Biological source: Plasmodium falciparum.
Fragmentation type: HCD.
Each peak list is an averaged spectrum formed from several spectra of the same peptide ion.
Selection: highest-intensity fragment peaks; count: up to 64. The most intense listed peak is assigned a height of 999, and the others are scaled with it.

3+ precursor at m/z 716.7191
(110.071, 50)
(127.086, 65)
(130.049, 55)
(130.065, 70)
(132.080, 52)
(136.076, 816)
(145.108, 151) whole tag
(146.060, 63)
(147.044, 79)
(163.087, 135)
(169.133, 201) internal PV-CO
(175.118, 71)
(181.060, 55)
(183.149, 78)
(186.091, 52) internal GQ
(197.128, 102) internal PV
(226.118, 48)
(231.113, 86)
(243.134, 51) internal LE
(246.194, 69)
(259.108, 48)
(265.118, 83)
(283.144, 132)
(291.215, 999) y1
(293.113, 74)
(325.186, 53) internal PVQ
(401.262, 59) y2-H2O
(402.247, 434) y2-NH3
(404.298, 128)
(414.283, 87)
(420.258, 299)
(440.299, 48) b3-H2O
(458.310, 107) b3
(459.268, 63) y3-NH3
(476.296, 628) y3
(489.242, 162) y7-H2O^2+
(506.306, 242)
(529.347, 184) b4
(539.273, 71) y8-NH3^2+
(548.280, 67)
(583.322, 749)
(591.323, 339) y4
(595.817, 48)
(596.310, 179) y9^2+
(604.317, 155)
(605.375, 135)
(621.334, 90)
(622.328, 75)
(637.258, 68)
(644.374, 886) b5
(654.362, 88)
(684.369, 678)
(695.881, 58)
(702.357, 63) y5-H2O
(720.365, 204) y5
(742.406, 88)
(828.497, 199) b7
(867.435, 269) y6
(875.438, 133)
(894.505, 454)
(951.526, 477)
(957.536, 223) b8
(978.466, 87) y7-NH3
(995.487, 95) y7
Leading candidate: (itraq4)-LTVADALEPVQFEDGQK(itraq4) (prob. 99%)
Elemental formula: C90[13C]6H154N22[15N]2O31; Calculated monoisotopic mass: 2147.1354 Da; Share of listed intensity explained: 49%; Cleavages seen: 11 of 16; Order taken from the database: L1-V3, A6-L7, P9-V10, G15-Q16